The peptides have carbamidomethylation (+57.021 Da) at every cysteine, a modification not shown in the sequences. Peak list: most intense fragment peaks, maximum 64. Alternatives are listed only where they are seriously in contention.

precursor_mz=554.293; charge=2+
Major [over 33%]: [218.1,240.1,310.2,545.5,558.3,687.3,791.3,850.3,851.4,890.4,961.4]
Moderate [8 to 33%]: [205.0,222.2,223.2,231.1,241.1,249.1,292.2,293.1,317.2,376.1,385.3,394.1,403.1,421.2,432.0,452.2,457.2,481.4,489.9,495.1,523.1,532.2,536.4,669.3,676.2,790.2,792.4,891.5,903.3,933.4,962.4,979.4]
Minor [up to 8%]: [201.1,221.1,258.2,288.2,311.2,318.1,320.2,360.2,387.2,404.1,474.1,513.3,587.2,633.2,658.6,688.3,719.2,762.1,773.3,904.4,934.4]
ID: GFISRDDVAK
ID confidence: almost certain
Lower-ranked matches: none found
Molecular formula: C48H78N14O16
Calculated mass: 1106.5720 Da
Explained intensity: 41%
Backbone bonds with an ion: 6 of 9
Protein: Uncharacterized sugar epimerase YhfK (yhfK, O07609)
Location: 173-182
Protein's organism: Bacillus subtilis
Fragment matches: y2 (218.1); y3 (317.2); y4 (432.0); y7 (790.2); y8 (903.3); y8(2+) (452.2); b2 (205.0); b6 (676.2); b7 (791.3); b8 (890.4); b9 (961.4); b9(2+) (481.4); y2-17 (201.1); b4-18 (387.2); prec-18(2+) (545.5); b7 iso1 (792.4); b8 iso1 (891.5); y8 iso1 (904.4); b9 iso1 (962.4)

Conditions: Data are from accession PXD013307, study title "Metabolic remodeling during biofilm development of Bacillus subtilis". This one is from Bacillus subtilis subsp. subtilis NCIB 3610 = ATCC 6051 = DSM 10. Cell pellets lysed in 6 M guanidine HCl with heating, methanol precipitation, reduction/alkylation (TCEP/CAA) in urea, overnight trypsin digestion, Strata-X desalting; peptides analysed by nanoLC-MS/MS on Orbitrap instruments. Sample conditions: strain: NCIB 3610; material: pellicle biofilm cells; time: 32 h. Proteins were cut into peptides with trypsin. Peptides were fragmented with HCD. Fragment tolerance: 0.5 m/z.